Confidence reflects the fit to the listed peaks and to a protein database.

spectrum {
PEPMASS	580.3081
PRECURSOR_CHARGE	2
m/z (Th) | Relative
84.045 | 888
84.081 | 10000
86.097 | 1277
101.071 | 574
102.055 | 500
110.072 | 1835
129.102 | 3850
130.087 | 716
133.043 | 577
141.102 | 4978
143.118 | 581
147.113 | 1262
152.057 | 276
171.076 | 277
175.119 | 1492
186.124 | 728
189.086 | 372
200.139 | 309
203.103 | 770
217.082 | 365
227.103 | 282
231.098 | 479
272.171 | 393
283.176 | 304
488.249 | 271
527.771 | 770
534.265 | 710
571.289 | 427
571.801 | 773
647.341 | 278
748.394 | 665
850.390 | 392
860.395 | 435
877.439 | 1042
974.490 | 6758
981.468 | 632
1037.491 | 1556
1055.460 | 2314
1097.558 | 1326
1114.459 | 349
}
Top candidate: (+57.02)-KPETLGSNTR
Est. probability: 0.70
Runners-up: K(+57.02)PETLGSNTR - 0.20
These differ only in where the modification sits.
Ions assigned, assuming the first:
- imm(E-H2O), 84.045
- imm(K-NH3), 84.081
- imm(L/I), 86.097
- imm(E), 102.055
- y1+, 175.119
- b1+, 186.124
- b2+, 283.176
- y5+, 534.265
- y6+, 647.341
- y7+, 748.394
- y8+, 877.439
- y9+, 974.490

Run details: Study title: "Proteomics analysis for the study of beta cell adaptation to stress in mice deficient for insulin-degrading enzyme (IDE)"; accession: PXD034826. The analysed material came from Mus musculus. The sample: strain: NOD; material: pancreatic islets. Peptides were generated by digestion with trypsin. Acquired on timsTOF. Fragments with a clear isotope pattern were recalculated as singly charged ions.